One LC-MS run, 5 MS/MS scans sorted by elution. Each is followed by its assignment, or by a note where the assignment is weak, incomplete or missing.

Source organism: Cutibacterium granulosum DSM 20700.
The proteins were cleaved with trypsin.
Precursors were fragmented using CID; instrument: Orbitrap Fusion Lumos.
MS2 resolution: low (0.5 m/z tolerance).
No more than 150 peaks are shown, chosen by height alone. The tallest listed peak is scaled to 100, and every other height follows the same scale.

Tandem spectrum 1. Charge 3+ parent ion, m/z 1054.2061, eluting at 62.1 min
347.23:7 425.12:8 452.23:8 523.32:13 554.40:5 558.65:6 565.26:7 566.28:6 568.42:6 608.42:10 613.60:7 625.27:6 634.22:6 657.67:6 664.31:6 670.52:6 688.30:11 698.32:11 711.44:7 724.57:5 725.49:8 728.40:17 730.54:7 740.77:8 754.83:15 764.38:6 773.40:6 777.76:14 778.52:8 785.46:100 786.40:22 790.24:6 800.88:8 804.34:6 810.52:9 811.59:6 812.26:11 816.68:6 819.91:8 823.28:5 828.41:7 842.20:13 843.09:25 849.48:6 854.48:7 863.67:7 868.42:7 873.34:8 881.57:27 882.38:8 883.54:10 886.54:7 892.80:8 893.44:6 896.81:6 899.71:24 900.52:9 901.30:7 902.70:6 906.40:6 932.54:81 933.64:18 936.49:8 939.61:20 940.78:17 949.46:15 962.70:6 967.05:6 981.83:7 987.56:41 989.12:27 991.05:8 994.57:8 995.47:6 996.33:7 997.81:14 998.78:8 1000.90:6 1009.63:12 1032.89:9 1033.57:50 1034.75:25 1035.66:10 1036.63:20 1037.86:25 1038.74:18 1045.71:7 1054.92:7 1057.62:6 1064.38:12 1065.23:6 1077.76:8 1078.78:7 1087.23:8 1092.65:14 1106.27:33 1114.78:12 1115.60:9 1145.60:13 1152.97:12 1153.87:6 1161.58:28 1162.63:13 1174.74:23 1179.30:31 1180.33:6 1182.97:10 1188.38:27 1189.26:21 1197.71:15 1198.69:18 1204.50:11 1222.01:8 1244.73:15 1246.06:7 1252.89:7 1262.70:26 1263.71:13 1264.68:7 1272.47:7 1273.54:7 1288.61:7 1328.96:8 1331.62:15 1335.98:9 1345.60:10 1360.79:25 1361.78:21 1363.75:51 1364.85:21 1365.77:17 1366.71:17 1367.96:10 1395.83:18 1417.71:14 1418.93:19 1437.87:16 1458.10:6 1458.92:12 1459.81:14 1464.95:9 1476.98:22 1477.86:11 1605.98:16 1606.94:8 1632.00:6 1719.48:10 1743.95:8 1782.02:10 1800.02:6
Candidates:
#1 DTLRLEAGMPLYGHELTTQTFPSQAGLGR selected as M+1	0.99
Intensity explained: 39%
Peak annotations:
m/z 785.46: y8
m/z 932.54: y9
m/z 1363.75: y13
m/z 1033.57: y10
m/z 987.56: b9
m/z 1179.30: b21-H2O 2+
m/z 1161.58: y11
m/z 1188.38: b21 2+
m/z 1262.70: y12
m/z 1360.79: b12
m/z 1034.75: y10 iso1
m/z 786.40: y8 iso1
m/z 1361.78: b12 iso1
m/z 1364.85: y13 iso1
m/z 933.64: y9 iso1
m/z 728.40: b6
m/z 1605.98: y15
m/z 949.46: b17 2+
m/z 1197.71: b11
m/z 1244.73: y12-H2O
m/z 1417.71: b13
m/z 1459.81: y14-NH3
m/z 1263.71: y12 iso1
m/z 1162.63: y11 iso1
m/z 1064.38: b19 2+
m/z 1114.78: b20 2+
m/z 688.30: y7
m/z 1464.95: b27 2+
m/z 1087.23: y20 2+
m/z 1606.94: y15 iso1
m/z 711.44: b6-NH3
m/z 1800.02: y17

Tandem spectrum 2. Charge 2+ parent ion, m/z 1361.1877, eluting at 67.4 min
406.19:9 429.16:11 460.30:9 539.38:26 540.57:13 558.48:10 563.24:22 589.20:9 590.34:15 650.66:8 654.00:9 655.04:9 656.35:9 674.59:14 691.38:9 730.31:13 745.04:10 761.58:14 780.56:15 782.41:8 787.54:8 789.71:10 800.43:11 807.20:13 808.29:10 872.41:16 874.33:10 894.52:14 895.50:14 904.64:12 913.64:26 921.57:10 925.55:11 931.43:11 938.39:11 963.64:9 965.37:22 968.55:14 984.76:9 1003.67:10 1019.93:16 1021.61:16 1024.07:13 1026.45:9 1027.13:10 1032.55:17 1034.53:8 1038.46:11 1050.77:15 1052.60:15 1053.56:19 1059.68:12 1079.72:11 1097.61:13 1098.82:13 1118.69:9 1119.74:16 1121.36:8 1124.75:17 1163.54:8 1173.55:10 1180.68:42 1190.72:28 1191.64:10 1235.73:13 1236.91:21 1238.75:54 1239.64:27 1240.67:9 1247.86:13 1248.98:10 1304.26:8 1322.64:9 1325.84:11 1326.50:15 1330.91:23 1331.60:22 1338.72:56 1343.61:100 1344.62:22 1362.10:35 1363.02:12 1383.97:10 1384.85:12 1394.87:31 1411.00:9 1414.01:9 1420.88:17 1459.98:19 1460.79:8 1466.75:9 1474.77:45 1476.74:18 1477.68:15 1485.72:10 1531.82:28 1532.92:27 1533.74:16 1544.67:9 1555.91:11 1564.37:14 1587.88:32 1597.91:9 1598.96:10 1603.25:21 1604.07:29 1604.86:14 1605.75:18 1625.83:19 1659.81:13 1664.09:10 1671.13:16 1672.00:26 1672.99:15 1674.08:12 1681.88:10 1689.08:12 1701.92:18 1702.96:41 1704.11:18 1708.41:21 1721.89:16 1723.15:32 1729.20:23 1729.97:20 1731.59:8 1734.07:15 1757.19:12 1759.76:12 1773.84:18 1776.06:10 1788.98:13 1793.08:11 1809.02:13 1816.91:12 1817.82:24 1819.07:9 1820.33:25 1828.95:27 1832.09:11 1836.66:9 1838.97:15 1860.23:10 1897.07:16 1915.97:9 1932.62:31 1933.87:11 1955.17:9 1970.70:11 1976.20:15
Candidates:
#1 HILVQ[+0.9840]VVDDVAGHTLASASSMEADVR	0.55
#2 HILVQVVDDVAGHTLASASSMEADVR selected as M+1	0.25
Either deamidation, or the instrument picked a heavier isotope.
Peak annotations, assuming the first:
m/z 1474.77: y14
m/z 1190.72: b11
m/z 1531.82: y15
m/z 1532.92: y15 iso1
m/z 965.37: y9
m/z 1701.92: y17
m/z 1897.07: b19-H2O
m/z 1119.74: b10
m/z 1052.60: y10
m/z 894.52: y8
m/z 674.59: b6-NH3
m/z 1247.86: b12
m/z 1816.91: y18
m/z 1384.85: b13
m/z 1173.55: b11-NH3
m/z 1598.96: b15
m/z 1485.72: b14
m/z 1248.98: b12 iso1
m/z 1191.64: b11 iso1
m/z 1003.67: b9-NH3
m/z 460.30: y4
m/z 589.20: y5
m/z 691.38: b6

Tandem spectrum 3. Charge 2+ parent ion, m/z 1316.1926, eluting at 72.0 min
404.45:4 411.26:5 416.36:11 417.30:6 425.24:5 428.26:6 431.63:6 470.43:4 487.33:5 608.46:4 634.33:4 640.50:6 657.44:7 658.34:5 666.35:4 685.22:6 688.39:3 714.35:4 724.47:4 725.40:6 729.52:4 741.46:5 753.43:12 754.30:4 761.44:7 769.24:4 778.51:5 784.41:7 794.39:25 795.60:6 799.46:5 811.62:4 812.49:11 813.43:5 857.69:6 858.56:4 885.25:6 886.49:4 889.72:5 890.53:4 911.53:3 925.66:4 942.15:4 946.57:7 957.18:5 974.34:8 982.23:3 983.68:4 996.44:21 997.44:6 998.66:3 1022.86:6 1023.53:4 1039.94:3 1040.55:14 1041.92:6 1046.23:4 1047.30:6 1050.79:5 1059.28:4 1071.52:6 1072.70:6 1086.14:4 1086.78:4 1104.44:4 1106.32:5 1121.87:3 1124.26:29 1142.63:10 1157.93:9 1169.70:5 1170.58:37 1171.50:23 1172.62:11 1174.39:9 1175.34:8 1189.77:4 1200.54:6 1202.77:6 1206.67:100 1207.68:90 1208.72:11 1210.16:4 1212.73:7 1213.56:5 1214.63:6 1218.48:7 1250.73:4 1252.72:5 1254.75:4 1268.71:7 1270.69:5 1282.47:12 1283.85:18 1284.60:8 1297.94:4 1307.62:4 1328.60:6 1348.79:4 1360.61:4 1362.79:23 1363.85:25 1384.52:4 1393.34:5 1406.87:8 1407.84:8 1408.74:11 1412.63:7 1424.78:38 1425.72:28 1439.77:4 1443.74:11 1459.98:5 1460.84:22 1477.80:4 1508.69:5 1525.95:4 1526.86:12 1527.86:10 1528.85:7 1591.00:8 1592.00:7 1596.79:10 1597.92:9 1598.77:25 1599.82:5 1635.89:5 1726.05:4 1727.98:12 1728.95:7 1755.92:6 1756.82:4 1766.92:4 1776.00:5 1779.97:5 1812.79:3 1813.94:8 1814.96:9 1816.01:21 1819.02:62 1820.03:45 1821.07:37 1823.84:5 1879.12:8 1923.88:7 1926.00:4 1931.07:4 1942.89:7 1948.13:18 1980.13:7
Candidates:
#1 VLATPAMQPMLDGVPISGVTGGLSYR selected as M+1	0.65
#2 VLATPAMQ[+0.9840]PMLDGVPISGVTGGLSYR	0.25
Either deamidation, or the instrument picked a heavier isotope.
Peak annotations, assuming the first:
m/z 1206.67: y12
m/z 1207.68: y12 iso1
m/z 1819.02: y18
m/z 1820.03: y18 iso1
m/z 1424.78: b14
m/z 1425.72: b14 iso1
m/z 794.39: b8-H2O
m/z 1362.79: y14
m/z 1460.84: y15-NH3
m/z 996.44: y10
m/z 1040.55: b10
m/z 753.43: y7
m/z 812.49: b8
m/z 1174.39: y23 2+
m/z 1407.84: b14-NH3
m/z 974.34: y19 2+
m/z 1268.71: b12
m/z 784.41: a8
m/z 997.44: y10 iso1
m/z 425.24: y3
m/z 813.43: b8 iso1
m/z 1250.73: b12-H2O
m/z 666.35: b7-H2O
m/z 634.33: y6-H2O
m/z 1477.80: y15
m/z 1023.53: b10-NH3
m/z 754.30: y7 iso1

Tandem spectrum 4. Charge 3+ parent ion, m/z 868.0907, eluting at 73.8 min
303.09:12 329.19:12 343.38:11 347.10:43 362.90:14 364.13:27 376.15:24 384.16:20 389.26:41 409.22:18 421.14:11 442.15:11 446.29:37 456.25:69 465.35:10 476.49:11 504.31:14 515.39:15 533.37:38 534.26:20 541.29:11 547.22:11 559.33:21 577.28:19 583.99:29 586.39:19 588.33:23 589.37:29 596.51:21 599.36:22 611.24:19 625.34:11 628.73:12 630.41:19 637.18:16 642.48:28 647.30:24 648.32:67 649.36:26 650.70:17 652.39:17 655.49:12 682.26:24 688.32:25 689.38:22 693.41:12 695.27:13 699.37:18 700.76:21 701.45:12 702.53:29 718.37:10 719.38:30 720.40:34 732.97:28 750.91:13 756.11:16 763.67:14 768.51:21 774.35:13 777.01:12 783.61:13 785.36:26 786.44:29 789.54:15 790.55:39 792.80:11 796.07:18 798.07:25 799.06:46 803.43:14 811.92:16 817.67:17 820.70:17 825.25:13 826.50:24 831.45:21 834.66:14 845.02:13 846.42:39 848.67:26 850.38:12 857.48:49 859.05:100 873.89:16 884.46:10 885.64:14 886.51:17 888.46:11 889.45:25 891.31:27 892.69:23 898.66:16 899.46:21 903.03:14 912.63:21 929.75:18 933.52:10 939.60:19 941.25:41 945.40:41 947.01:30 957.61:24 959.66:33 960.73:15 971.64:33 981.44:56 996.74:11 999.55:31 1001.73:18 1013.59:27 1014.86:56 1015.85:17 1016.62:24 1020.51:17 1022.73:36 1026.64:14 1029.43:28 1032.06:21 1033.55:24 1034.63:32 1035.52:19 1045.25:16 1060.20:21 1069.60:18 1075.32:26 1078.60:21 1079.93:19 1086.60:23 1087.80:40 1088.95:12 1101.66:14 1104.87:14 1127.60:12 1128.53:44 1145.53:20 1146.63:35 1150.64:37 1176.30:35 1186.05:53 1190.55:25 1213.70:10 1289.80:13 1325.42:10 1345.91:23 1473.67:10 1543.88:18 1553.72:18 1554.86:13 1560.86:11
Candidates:
#1 AVYLSGAFKEFGDDAAAAEELVDGR selected as M+1	0.90
Intensity explained: 15%
Peak annotations:
m/z 1186.05: b23 2+
m/z 857.48: b17 2+
m/z 1128.53: b22 2+
m/z 347.10: y3
m/z 446.29: y4
m/z 959.66: y9
m/z 1034.63: y20 2+
m/z 719.38: y21 3+
m/z 786.44: b15 2+
m/z 688.32: y6
m/z 957.61: b19 2+
m/z 559.33: y5
m/z 768.51: y15 2+
m/z 960.73: y9 iso1
m/z 1101.66: y11
m/z 693.41: b13 2+
m/z 888.46: y8
m/z 1213.70: b11

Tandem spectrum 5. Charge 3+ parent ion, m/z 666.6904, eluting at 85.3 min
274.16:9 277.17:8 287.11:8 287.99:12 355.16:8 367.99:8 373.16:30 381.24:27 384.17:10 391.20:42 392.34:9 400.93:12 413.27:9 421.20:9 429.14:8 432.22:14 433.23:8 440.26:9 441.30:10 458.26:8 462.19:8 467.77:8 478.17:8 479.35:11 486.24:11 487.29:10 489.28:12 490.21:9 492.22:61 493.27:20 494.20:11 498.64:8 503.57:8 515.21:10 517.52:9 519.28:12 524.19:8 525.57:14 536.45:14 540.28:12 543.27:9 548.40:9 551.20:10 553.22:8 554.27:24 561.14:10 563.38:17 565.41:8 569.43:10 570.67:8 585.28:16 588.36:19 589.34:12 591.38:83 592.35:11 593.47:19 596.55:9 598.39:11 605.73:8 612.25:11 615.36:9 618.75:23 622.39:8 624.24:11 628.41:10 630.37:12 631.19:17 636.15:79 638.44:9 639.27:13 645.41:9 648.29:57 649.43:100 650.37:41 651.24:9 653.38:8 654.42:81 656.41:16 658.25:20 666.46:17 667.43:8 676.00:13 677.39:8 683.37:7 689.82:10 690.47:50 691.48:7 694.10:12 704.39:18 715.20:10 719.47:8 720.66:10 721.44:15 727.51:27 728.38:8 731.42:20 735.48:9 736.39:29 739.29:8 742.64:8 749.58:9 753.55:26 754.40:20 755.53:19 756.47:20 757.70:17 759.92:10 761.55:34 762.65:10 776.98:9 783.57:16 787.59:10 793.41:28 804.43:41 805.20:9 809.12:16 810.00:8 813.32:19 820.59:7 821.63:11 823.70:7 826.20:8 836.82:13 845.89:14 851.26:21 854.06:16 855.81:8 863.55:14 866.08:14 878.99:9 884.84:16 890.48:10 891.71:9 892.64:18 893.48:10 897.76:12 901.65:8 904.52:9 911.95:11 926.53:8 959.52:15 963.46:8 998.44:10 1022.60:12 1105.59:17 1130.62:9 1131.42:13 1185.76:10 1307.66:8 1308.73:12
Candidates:
#1 SDAVLAVAGLHAMAVVTTDR selected as M+1	0.99
Intensity explained: 32%
Peak annotations:
m/z 591.38: y5
m/z 654.42: b14 2+
m/z 636.15: y12 2+
m/z 492.22: y4
m/z 690.47: y6
m/z 391.20: y3
m/z 804.43: b17 2+
m/z 761.55: y7
m/z 373.16: b4
m/z 727.51: b8
m/z 753.55: b16 2+
m/z 493.27: y4 iso1
m/z 756.47: y15 2+ or a9
m/z 892.64: y8
m/z 1105.59: b12
m/z 656.41: b7
m/z 486.24: b5
m/z 592.35: y5 iso1
m/z 893.48: y8 iso1
m/z 762.65: y7 iso1
m/z 392.34: y3 iso1
m/z 274.16: b3
m/z 1307.66: b14
m/z 728.38: b8 iso1
m/z 553.22: b12 2+
m/z 458.26: a5
m/z 963.46: y9
m/z 691.48: y6 iso1